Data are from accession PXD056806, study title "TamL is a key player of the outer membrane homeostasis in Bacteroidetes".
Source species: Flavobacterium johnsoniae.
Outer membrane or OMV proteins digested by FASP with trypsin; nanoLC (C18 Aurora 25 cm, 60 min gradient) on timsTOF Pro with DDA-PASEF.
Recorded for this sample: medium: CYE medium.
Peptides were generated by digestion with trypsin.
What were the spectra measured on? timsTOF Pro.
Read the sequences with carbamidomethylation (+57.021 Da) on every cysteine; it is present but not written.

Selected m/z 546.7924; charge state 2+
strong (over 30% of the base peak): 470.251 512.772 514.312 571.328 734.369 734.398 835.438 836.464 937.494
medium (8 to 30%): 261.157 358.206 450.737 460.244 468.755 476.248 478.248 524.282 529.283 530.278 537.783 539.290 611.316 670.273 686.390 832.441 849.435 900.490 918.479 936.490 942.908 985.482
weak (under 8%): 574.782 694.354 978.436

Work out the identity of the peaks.
261.157 y_2 +NK | 358.206 y_3 +P | 514.312 y_4 +R | 571.328 y_5 +G | 734.398 y_6 +Y | 835.438 y_7 +T | 936.490 y_8 +T | 468.755 y_8++ | 832.441 b_8 | 918.479 y_8-H2O | 460.244 y_8-NH3++ | 537.783 p-H2O++

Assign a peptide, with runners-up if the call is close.
  GVTTYGRPNK	99%

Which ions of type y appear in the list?
y2, y3, y4, y5, y6, y7 and y8.

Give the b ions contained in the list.
b8.